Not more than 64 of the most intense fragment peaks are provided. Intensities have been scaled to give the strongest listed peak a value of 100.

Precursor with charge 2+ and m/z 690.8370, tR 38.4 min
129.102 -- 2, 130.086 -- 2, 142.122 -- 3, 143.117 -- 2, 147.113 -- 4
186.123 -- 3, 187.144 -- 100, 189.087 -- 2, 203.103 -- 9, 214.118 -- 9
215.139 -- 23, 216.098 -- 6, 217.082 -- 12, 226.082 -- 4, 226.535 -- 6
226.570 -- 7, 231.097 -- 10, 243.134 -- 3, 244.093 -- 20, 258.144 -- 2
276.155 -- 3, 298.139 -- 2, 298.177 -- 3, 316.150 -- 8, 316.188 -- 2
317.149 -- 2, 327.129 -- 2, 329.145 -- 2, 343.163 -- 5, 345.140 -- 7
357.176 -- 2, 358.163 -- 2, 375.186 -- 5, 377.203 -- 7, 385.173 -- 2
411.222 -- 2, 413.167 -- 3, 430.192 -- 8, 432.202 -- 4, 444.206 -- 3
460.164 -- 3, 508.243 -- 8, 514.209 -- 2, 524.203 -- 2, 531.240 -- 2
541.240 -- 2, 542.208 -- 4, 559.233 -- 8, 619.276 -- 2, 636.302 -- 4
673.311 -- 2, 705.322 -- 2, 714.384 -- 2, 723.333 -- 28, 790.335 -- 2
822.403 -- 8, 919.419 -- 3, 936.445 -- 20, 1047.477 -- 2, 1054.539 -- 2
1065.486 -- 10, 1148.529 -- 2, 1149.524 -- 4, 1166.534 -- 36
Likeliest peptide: TITENVSQMTEK, 99%
PTMs: none | Backbone bonds with an ion: 10 of 11 | Species: Fervidobacterium pennivorans | Neutral mass: 1379.659 Da | Order not shown by the fragments: T1-I2
Peak identities:
y1: 147.11
y2: 276.16
y3: 377.20
y4: 508.24
y5: 636.30
y6: 723.33
y7: 822.40
y8: 936.45
y9: 1065.49
y10: 1166.53
b2: 215.14
b3: 316.19
y1-H2O: 129.10
y1-NH3: 130.09
y2-H2O: 258.14
y5-NH3: 619.28
y6-H2O: 705.32
y8-NH3: 919.42
y9-H2O: 1047.48
y10-H2O: 1148.53
b3-H2O: 298.18
a2: 187.14
int(NV-CO): 186.12
int(TE-CO): 203.10
int(NV): 214.12
int(SQ): 216.10
int(EN-H2O): 226.08
int(TE): 231.10
int(EN): 244.09
int(TEN-H2O): 327.13
int(ENV): 343.16
int(TEN): 345.14
int(ENVS): 430.19
int(TENV): 444.21

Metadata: Organism: Fervidobacterium pennivorans DSM 9078. Sample conditions: strain: DSM 9078; genome: CP003260. The protease used was trypsin. Run on Orbitrap Exploris 480.